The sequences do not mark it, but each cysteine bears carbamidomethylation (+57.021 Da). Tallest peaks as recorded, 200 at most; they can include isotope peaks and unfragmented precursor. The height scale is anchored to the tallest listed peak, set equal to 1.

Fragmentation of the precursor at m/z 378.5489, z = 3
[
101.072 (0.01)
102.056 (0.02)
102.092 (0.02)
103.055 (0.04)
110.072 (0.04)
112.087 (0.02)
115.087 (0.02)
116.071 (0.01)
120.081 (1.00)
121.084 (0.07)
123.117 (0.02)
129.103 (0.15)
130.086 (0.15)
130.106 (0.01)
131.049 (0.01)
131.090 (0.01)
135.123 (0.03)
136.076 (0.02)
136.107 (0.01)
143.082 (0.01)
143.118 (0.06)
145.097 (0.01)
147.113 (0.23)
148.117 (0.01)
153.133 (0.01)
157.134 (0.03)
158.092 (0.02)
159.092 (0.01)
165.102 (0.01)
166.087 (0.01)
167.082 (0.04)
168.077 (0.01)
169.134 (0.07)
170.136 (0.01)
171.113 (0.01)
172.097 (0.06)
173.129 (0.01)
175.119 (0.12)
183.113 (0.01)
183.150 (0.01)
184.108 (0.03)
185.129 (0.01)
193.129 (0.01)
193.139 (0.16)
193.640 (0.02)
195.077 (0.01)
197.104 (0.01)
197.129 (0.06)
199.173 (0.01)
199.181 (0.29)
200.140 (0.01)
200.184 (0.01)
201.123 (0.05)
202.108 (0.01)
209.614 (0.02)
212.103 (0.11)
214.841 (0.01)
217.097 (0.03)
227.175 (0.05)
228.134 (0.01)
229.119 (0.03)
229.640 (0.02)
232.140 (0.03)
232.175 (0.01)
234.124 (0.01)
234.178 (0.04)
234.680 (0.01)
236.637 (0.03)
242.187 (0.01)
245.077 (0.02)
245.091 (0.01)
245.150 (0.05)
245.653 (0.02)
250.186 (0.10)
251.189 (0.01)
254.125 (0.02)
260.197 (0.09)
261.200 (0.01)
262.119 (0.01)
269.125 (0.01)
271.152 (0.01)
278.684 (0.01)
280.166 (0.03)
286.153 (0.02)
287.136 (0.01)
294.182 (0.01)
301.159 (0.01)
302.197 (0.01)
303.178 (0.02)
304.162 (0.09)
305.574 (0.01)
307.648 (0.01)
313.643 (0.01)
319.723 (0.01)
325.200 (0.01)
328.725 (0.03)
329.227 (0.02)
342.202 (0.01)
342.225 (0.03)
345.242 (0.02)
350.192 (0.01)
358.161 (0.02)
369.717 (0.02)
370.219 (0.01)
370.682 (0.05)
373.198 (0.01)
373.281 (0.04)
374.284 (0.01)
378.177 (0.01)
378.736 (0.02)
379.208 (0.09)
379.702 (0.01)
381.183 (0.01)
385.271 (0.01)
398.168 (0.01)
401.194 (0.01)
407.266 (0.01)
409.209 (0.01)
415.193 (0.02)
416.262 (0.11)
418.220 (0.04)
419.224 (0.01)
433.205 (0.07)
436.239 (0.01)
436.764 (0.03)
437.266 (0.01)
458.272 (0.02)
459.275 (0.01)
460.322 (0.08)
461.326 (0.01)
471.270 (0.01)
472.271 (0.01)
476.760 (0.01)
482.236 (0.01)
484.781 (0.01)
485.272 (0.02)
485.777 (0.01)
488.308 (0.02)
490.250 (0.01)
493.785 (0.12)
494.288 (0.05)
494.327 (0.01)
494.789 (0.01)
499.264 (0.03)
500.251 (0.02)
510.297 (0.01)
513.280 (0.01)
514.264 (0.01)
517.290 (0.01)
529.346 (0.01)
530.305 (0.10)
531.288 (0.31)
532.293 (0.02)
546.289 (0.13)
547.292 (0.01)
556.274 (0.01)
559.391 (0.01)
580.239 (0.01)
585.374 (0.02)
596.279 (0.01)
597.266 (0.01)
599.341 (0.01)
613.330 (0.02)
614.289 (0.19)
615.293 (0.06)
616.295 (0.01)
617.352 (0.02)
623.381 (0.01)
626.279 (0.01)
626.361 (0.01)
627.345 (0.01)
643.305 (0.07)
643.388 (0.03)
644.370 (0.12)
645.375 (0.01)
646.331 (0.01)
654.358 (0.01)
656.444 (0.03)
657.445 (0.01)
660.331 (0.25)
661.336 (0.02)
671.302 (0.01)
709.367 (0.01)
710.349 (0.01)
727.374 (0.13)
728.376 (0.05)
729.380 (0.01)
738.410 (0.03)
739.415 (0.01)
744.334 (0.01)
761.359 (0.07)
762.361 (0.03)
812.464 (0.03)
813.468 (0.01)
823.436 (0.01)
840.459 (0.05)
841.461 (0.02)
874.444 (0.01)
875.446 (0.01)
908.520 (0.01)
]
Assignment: FNRVEDIIK
Confidence: 99%
PTMs: none | Bond coverage: 8 of 8 | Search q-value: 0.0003 | From protein: Collagen alpha-1(XII) chain (Col12a1, Q60847) | Location: 497-505 | Termini: one end was not made by the enzyme | Order not fixed by the main ion series: none
Marked peaks: 120.08 -> F immonium; 147.11 -> y1; 130.09 -> y1-NH3; 129.10 -> y1-H2O; 493.79 -> y8(2+); 260.20 -> y2; 121.08 -> F immonium+i; 761.36 -> b6; 494.29 -> y8(2+)+i; 373.28 -> y3; 418.22 -> b3; 762.36 -> b6+i; 499.26 -> int. NRVE; 436.76 -> y7(2+); 102.06 -> E immonium; 488.31 -> y4; 209.61 -> b3(2+); 112.09 -> R-NH3 immonium; 617.35 -> y5; 485.27 -> y8-NH3(2+); 358.16 -> int. EDI; 242.19 -> y2-H2O; 494.79 -> y8(2+)+2i; 744.33 -> b6-NH3; 874.44 -> b7; 401.19 -> b3-NH3; 485.78 -> y8-NH3(2+)+i; 599.34 -> y5-H2O; 342.20 -> int. DII; 437.27 -> y7(2+)+i; 148.12 -> y1+i; 131.09 -> y1-NH3+i; 484.78 -> y8-H2O(2+); 130.11 -> y1-H2O+i; 517.29 -> b4; 262.12 -> b2; 261.20 -> y2+i; 381.18 -> b6(2+); 374.28 -> y3+i; 646.33 -> b5; 234.12 -> a2; 370.22 -> int. NRV; 245.09 -> b2-NH3; 875.45 -> b7+i; 419.22 -> b3+i

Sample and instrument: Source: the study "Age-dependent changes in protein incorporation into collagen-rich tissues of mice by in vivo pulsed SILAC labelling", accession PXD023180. This sample is of Mus musculus origin. Conditions of this sample: treatment: pulsed SILAC heavy lysine diet. The proteins had been digested by trypsin. Frag. method: HCD.